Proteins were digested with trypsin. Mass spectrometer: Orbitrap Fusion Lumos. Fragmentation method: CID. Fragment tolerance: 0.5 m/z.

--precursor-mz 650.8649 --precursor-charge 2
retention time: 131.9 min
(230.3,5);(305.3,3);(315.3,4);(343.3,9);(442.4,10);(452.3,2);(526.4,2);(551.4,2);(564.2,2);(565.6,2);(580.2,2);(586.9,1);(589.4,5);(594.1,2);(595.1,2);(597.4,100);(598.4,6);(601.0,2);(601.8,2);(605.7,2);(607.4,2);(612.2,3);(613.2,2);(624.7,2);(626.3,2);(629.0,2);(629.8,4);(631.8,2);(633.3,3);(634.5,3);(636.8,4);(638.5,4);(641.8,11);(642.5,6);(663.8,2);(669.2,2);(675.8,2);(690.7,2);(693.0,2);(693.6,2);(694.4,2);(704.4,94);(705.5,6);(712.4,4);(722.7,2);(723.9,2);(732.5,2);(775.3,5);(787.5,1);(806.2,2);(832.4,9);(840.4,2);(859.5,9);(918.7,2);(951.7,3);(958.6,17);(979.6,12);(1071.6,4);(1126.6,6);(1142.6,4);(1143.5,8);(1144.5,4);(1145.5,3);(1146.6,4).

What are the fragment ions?
ion	m/z
y5	597.4
y6 +D	712.4
y7 +F	859.5
y8 +V	958.6
b1 +[TMT6plex]-I	343.3
b2 +V	442.4
b3 +F	589.4
b4 +D	704.4
b6 +AG	832.4
b7 +F	979.6
b8 +F	1126.6
y2-NH3	305.3
a1	315.3
precursor-H2O^2	641.8
y5 13C	598.4
b4 13C	705.5

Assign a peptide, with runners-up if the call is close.
[TMT6plex]-IVFDAGFFR (0.99)